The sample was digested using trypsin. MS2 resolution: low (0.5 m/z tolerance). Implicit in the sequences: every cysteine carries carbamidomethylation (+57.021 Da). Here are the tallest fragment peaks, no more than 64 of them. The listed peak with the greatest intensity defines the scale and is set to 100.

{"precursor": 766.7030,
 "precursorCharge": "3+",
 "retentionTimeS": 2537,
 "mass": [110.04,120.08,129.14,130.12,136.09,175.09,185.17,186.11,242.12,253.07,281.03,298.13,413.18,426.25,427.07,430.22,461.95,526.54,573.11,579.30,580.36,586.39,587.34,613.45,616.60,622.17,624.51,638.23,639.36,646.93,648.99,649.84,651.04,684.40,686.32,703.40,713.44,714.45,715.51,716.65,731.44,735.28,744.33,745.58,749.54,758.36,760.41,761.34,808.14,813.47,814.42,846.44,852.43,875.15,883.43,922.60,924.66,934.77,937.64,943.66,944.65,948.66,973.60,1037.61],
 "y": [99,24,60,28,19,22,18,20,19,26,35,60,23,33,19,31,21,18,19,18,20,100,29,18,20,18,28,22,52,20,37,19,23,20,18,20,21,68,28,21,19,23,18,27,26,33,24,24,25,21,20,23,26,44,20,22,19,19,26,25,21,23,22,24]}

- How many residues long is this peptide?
  Length: 21 residues.

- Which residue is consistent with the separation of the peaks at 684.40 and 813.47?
  The two peaks differ by 129.07; this matches glutamate (E), residue mass 129.04.

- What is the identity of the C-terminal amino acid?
  R (arginine).

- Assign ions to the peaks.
  y1 175.09, y4 430.22, y6 586.39, y7 714.45, y8++ 426.25, y9 922.60, y9++ 461.95, y10 1037.61, y15++ 808.14, y18++ 943.66, b2 298.13, b3 413.18, b6 684.40, b7 813.47, imm(H) 110.04, imm(F) 120.08, y6 isotope 587.34, y7 isotope 715.51

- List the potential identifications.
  {"CHDGTLEFTSIDAHKGVAPSR": "99%"}

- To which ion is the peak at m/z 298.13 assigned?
  The peak at m/z 298.13 comes from b2, that is, the first 2 residues (CH), charge 1+.